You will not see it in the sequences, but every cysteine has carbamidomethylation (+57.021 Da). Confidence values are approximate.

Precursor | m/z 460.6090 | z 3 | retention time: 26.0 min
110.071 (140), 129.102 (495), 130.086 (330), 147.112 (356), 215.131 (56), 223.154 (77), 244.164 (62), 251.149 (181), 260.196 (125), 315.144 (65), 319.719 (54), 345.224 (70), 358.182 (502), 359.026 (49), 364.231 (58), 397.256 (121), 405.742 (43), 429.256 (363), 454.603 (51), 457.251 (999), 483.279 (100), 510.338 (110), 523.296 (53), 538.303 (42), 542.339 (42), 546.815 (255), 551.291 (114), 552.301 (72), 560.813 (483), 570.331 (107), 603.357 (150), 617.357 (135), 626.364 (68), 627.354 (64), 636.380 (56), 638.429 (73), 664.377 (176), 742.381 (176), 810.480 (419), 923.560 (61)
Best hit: RSNVLGDKLHIK, 99%
Theoretical neutral mass: 1378.8045 Da
Error: +0.5 ppm
Bonds covered: 9 of 11
Protein's organism: Homo sapiens
Precursor neutral mass: 1378.805 Da
Order not shown by the fragments: R1-N3
Identified fragments: 457.251 is b4 | 358.182 is b3 | 129.102 is y1-H2O | 560.813 is b10++ | 810.480 is y7 | 429.256 is a4 | 147.112 is y1 | 130.086 is y1-NH3 | 251.149 is int. LH | 742.381 is b7 | 603.357 is y11-H2O++ | 110.071 is imm H | 617.357 is b11++ | 260.196 is y2 | 397.256 is y3 | 510.338 is y4 | 570.331 is b5 | 483.279 is b9-H2O++ | 223.154 is int. LH-CO | 638.429 is y5 | 552.301 is b10-NH3++ | 627.354 is b6 | 923.560 is y8 | 364.231 is int. LHI | 319.719 is y5++ | 454.603 is precursor-H2O+++ | 405.742 is y7++ | 542.339 is a5

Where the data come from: The analysed material came from Homo sapiens. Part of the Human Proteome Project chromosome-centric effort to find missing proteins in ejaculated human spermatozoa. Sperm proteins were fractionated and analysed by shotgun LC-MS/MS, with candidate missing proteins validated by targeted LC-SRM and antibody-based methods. Recorded for this sample: material: ejaculated spermatozoa. The digestion used trypsin. The spectra were recorded with HCD fragmentation.